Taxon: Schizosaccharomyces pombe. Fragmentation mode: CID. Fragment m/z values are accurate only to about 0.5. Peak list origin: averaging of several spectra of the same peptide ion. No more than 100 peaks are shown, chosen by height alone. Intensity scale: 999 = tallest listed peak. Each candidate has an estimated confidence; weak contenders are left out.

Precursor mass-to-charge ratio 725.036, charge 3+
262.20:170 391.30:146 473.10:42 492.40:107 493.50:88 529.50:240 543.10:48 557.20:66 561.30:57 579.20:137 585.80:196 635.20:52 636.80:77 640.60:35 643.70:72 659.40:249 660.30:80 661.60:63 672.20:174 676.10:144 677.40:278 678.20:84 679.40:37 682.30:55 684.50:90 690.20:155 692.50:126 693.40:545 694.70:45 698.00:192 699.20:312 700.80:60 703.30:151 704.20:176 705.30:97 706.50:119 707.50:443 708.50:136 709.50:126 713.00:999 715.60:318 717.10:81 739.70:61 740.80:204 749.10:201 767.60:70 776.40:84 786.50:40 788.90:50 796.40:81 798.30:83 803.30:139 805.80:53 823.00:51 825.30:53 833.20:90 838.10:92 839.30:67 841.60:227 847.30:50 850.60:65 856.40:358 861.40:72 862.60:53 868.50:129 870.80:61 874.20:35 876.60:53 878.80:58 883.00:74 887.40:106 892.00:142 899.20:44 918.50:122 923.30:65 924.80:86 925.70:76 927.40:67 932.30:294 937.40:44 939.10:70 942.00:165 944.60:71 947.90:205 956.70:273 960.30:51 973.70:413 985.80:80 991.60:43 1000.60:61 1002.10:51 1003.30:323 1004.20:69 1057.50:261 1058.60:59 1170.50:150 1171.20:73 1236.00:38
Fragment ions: 262.20 [y(2)], 391.30 [y(3)], 492.40 [y(4)], 529.50 [b(10)++], 561.30 [y(5)-H2O], 579.20 [y(5)], 585.80 [b(11)++], 659.40 [b(12)++ or b(6)-H2O], 677.40 [b(6)], 693.40 [y(6)], 749.10 [y(13)++], 841.60 [b(15)++], 856.40 [y(7)], 868.50 [y(16)-H2O++], 883.00 [b(16)-H2O++], 887.40 [b(8)], 892.00 [b(16)++], 944.60 [b(9)], 956.70 [b(17)++], 1003.30 [y(8)], 1004.20 [y(8) 13C], 1057.50 [b(10)], 1058.60 [b(10) 13C]
Candidates:
  YQQSGLPLGIIFYNSTESR [firm]
Mods: none; Formula: C98H149N25O31; Monoisotopic mass: 2172.0851 Da; Explained intensity: 34%; Bonds covered: 11 of 18; Source protein: Putative protein disulfide-isomerase C1F5.02 (SPAC1F5.02, Q10057); Taxon: Schizosaccharomyces pombe; Order not fixed by the main ion series: Y1-L6, P7-L8, S18-R19